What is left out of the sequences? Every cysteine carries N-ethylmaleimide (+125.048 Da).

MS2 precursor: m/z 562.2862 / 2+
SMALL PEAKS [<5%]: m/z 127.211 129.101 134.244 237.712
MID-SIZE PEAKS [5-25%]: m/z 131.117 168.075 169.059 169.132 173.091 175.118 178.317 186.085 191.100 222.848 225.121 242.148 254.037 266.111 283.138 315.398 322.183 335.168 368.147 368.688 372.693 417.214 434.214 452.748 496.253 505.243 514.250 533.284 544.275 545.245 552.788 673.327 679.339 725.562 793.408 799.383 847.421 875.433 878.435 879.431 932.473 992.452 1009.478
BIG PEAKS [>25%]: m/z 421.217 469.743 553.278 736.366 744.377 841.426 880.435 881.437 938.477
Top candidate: QGPPPNVGMAR
Conf.: firm, 99%
Chemical formula: C47H78N16O14S; Explained intensity: 53%; Bond coverage: 6 of 10; Species: Rhodotorula toruloides
Ions assigned:
168.08 → b_2-H2O
169.06 → b_2-NH3
175.12 → y_1
186.09 → b_2
266.11 → b_3-NH3
283.14 → b_3
372.69 → y_7++
421.22 → y_8++
434.21 → y_4
469.74 → y_9++
533.28 → y_5
553.28 → p-H2O++
673.33 → b_7-NH3
744.38 → y_7
841.43 → y_8
938.48 → y_9

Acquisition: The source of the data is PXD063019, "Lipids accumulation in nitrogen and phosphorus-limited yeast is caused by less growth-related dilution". The study covers Yarrowia lipolytica and Rhodotorula toruloides. The peptides result from digestion with trypsin. Fragmentation: HCD.